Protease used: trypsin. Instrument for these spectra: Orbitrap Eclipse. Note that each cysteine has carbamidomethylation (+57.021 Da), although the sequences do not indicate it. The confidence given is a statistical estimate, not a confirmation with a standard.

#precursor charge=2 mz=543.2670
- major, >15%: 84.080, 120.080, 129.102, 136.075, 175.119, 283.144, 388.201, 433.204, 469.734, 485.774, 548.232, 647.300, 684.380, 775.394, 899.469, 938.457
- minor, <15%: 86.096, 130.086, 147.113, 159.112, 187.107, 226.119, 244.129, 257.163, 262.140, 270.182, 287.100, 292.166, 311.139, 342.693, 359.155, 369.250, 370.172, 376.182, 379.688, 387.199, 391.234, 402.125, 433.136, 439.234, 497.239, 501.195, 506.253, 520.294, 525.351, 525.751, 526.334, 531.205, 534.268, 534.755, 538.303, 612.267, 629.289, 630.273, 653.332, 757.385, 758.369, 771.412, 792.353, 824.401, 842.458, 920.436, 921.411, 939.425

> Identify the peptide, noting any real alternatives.
1. FYKVDGNDK | very strong, 99%

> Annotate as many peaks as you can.
imm K-NH3 = 84.08, imm F = 120.08, y1-H2O = 129.10, y1-NH3 = 130.09, imm Y = 136.08, y1 = 147.11, y2-H2O = 244.13, y2 = 262.14, a2 = 283.14, int(DGN) = 287.10, int(YK) = 292.17, b2 = 311.14, y3-NH3 = 359.16, y3 = 376.18, y7-NH3^2 = 379.69, y7^2 = 388.20, int(YKV) = 391.23, int(DGND) = 402.13, y4 = 433.20, b3 = 439.23, y8^2 = 469.73, b4-H2O = 520.29, y5-NH3 = 531.21, precursor-NH3^2 = 534.76, b4 = 538.30, y5 = 548.23, y6-H2O = 629.29, y6-NH3 = 630.27, y6 = 647.30, b5 = 653.33, y7-H2O = 757.39, y7-NH3 = 758.37, y7 = 775.39, b7 = 824.40, b8-H2O = 921.41, y8 = 938.46, b8 = 939.43

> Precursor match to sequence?
Against the calculated m/z of 543.2667, the error is +0.5 ppm.